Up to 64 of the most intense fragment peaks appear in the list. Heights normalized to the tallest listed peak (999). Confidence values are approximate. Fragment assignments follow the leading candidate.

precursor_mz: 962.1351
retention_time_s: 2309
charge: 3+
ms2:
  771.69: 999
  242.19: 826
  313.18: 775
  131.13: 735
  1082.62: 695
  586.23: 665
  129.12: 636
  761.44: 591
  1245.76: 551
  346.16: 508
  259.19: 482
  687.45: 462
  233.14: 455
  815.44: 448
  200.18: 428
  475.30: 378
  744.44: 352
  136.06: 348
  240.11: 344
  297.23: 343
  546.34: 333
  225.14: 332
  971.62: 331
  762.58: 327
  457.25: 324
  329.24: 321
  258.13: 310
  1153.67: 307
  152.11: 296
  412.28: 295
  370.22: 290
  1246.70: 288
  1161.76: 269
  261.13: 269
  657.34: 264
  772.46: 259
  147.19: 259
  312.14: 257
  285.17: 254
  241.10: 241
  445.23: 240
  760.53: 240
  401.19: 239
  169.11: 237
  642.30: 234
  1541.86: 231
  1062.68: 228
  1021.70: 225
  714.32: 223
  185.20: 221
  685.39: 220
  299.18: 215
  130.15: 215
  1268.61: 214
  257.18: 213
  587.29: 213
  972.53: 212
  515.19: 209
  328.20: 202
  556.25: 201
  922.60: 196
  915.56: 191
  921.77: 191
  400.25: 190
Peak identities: y(1) = 147.19 | y(3) = 346.16 | y(4) = 475.30 | y(5) = 546.34 | y(7) = 761.44 | y(12) = 1245.76 | y(13) 2+ = 687.45 | y(15) = 1541.86 | y(15) 2+ = 771.69 | y(18) 2+ = 971.62 | b(2) = 242.19 | b(3) = 370.22 | b(19) 2+ = 1062.68 | y(1)-H2O = 129.12 | y(2)-H2O = 200.18 | y(3)-H2O = 328.20 | y(3)-NH3 = 329.24 | y(6)-NH3 = 657.34 | b(2)-NH3 = 225.14 | b(5)-NH3 = 642.30 | a(8) = 915.56 | y(7) M+1 = 762.58 | y(12) M+1 = 1246.70
Best hit: LQQEC[+57.0215]NAVVWDPAKGAENISQAEQAK
Certainty: 90%
Alternatives: nothing close
PTMs: carbamidomethylation on C5; Molecular formula: C122H194N36O43S; Error: +0.5 ppm; From protein: Uncharacterized protein YkgG (ykgG, P77433); Taxon: Escherichia coli; Measured neutral mass: 2883.383 Da; Residues the ladder does not order: L1-Q2, E4-V8, V9-D11, P12-A13, G15-I19, S20-Q21, Q24-A25

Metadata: The biological source of the sample is Escherichia coli. Recorded for this sample: material: cell pellet; medium: Mueller-Hinton II broth; time: overnight culture. Digestion protease: trypsin. Fragmentation by HCD; spectra measured on Orbitrap Fusion Lumos. Fragment masses are of low resolution, good to about 0.5 m/z.